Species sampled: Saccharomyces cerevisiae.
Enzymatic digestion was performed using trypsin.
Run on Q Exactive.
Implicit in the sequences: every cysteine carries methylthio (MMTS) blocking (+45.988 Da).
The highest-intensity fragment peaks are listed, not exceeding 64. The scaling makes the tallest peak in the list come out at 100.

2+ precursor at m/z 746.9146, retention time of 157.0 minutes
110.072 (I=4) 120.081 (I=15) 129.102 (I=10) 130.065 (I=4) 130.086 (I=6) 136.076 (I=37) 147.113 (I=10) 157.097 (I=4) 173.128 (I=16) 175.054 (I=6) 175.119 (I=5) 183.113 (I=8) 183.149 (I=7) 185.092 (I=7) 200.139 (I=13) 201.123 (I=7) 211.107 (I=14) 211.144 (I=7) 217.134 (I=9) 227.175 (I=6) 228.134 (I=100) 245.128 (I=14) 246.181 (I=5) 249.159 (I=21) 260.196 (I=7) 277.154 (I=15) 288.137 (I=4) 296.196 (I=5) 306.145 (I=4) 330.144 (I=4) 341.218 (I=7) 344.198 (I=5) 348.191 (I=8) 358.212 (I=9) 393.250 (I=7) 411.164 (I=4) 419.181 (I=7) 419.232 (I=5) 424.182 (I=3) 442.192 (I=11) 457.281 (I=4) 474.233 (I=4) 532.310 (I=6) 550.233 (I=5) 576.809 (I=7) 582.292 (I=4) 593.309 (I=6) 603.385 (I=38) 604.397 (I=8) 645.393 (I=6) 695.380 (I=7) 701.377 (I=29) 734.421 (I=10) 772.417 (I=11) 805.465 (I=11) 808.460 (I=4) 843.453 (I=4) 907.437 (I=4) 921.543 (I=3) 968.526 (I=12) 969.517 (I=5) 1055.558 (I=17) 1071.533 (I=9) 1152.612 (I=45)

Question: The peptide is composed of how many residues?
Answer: Length: 13 residues.

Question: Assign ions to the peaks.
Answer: y1 (147.113), y2 (246.181), y3 (393.250), y5 (603.385), y6 (734.421), y7 (805.465), y8 (968.526), y9 (1055.558), y10 (1152.612), y10 2+ (576.809), b2 (228.134), b3 (341.218), y1-H2O (129.102), y1-NH3 (130.086), b2-NH3 (211.107), a2 (200.139), internal PS-CO (157.097), internal LP-CO (183.149), internal PS (185.092), internal LP (211.144), internal PLF (358.212), internal PLFV (457.281), internal PSYAM (550.233), F immonium (120.081), Y immonium (136.076)

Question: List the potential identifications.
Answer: LNLPSYAMPLFVK
How sure: secure
Lower-ranked matches: none

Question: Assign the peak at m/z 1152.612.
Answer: m/z 1152.612 is assigned as y10, that is, the last 10 residues (PSYAMPLFVK), charge 1+.

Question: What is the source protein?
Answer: Very long-chain fatty acid transport protein (FAT1, P38225), residues 597 to 609.